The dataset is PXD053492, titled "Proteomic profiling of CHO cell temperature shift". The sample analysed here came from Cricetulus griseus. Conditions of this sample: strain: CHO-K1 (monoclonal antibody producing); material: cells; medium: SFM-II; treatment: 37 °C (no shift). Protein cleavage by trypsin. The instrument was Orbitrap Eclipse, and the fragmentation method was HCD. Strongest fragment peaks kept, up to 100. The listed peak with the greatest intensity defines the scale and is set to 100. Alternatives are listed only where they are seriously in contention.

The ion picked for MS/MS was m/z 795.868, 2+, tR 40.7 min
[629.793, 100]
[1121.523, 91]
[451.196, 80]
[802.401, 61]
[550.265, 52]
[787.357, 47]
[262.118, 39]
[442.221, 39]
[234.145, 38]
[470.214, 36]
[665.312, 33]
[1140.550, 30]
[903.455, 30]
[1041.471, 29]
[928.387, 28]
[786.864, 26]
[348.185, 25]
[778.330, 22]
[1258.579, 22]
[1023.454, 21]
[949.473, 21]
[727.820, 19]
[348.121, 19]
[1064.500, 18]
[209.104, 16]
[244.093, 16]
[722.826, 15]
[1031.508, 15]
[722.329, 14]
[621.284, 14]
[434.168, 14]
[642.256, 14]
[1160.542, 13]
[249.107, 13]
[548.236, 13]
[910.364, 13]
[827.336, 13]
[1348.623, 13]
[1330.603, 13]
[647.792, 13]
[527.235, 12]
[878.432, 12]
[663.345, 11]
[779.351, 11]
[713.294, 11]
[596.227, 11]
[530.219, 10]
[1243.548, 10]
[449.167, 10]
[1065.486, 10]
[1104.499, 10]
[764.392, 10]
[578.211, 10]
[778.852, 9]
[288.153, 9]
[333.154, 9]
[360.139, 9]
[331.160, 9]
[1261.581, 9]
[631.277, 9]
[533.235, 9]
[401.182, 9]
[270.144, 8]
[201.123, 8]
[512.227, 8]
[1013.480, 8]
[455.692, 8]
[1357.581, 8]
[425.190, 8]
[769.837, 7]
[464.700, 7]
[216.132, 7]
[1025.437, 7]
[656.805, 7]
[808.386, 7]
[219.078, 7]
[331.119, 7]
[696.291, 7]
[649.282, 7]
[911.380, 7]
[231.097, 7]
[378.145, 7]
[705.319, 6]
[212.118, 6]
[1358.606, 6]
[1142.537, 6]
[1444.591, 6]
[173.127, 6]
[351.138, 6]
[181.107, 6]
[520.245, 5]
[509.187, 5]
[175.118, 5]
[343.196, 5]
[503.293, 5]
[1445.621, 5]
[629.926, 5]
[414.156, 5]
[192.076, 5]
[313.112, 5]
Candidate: FNAHGDANTIVCNSK, firm, 99%
PTMs: none
Elemental formula: C66H103N21O23S
Calculated monoisotopic mass: 1589.7256 Da
Protein match: Galectin-1 (LGALS1, P48538)
Position in protein: 50-64
Protein's organism: Cricetulus griseus
Order not fixed by the main ion series: none
Annotation:
181.11	int. AH-CO
209.10	int. AH
216.13	y(2)-H2O
234.15	y(2)
244.09	int. GDA
262.12	b(2)
331.16	y(3)-NH3
333.15	b(3)
348.19	y(3)
434.17	y(4)-NH3
442.22	a(4)
451.20	y(4)
455.69	b(9)-H2O++
464.70	b(9)++
470.21	b(4)
512.23	b(10)-H2O++
527.24	b(5)
533.24	y(5)-NH3
550.27	y(5)
621.28	y(12)-NH3++
629.79	y(12)++
642.26	b(6)
656.81	y(13)-NH3++
663.35	y(6)
665.31	y(13)++
713.29	b(7)
722.33	y(14)++
722.83	b(14)++
764.39	y(7)
786.86	precursor-H2O++
787.36	precursor-NH3++
827.34	b(8)
878.43	y(8)
910.36	b(9)-H2O
928.39	b(9)
949.47	y(9)
1013.48	a(10)
1023.45	b(10)-H2O
1041.47	b(10)
1064.50	y(10)
1104.50	y(11)-NH3
1121.52	y(11)
1140.55	b(11)
1243.55	b(12)
1258.58	y(12)
1357.58	b(13)